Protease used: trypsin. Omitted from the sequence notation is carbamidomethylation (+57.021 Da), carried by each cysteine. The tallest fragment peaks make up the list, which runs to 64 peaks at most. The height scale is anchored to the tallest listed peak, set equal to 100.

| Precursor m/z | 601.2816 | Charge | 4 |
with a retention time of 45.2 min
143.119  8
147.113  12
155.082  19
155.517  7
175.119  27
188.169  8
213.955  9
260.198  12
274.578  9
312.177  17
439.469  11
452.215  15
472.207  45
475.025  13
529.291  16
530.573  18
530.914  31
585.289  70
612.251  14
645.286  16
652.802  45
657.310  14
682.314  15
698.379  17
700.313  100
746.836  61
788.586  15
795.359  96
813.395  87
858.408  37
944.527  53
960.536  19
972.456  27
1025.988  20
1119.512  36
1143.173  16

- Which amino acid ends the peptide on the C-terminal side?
  The residue is arginine (R).

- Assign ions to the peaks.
  y1 at 175.119, y2 at 312.177, y3 at 472.207, y5 at 698.379, y6 at 858.408, y7 at 972.456, y8 at 1119.512, y10++ at 652.802, y12++ at 746.836, y13++ at 795.359, y13+++ at 530.573, b5 at 585.289, b6 at 700.313, b7 at 813.395, b6-H2O at 682.314, PG internal at 155.082

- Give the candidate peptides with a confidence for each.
  KPETEDLPGMGQFNCLLCHR (confidence 0.99)

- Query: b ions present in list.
  b5, b6 and b7.

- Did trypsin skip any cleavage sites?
  Zero missed sites.

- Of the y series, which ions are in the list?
  y1, y2, y3, y5, y6, y7, y8, y10, y12 and y13.